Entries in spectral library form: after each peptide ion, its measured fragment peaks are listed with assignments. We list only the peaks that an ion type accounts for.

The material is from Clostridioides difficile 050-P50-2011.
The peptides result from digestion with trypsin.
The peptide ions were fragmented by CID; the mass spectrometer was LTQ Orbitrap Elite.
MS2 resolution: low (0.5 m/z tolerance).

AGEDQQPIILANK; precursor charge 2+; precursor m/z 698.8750
BEGIN PEAKS
261.07: 9 y2
332.17: 18 y3
373.16: 8 b4
445.31: 61 y4
446.32: 8 y4 13C
483.15: 8 b5-H2O
501.29: 13 b5
558.38: 25 y5
611.23: 10 b6-H2O
612.22: 19 b6-NH3
629.27: 28 b6
630.32: 9 b6 13C
663.59: 13 y12++
690.02: 15 p-H2O++
768.53: 100 y7
769.52: 36 y7 13C
839.44: 14 b8
896.61: 24 y8
897.61: 10 y8 13C
934.49: 7 b9-H2O
935.57: 9 b9-NH3
952.53: 42 b9
953.51: 16 b9 13C
1024.62: 10 y9
1025.72: 7 y9 13C
1065.61: 26 b10
1066.63: 8 b10 13C
1136.70: 16 b11
1139.70: 6 y10
1250.66: 10 b12
END PEAKS
Probability: 99%

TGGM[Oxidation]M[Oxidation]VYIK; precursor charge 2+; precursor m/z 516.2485
BEGIN PEAKS
260.19: 15 y2
423.30: 36 y3
424.39: 8 y3 13C
437.39: 43 y7++
465.87: 35 y8++
507.08: 100 p-H2O++
591.30: 7 b6-H2O
669.45: 16 y5
754.34: 12 b7-H2O
772.46: 16 b7
816.54: 7 y6
873.51: 22 y7
885.41: 40 b8
886.48: 17 b8 13C
END PEAKS
Probability: 99%

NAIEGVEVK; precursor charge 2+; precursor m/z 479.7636
BEGIN PEAKS
158.15: 9 a2
186.10: 15 b2
246.21: 3 y2
271.21: 3 a3
282.21: 5 b3-NH3
299.18: 42 b3
375.29: 6 y3
387.31: 6 y7++
411.30: 3 b4-NH3
422.91: 4 y8++
428.27: 14 b4
470.99: 32 p-H2O++
531.36: 30 y5
532.33: 8 y5 13C
567.36: 2 b6-NH3
584.44: 3 b6
660.41: 100 y6
661.51: 23 y6 13C
713.52: 4 b7
773.52: 84 y7
774.50: 24 y7 13C
812.54: 4 b8
END PEAKS
Probability: 99%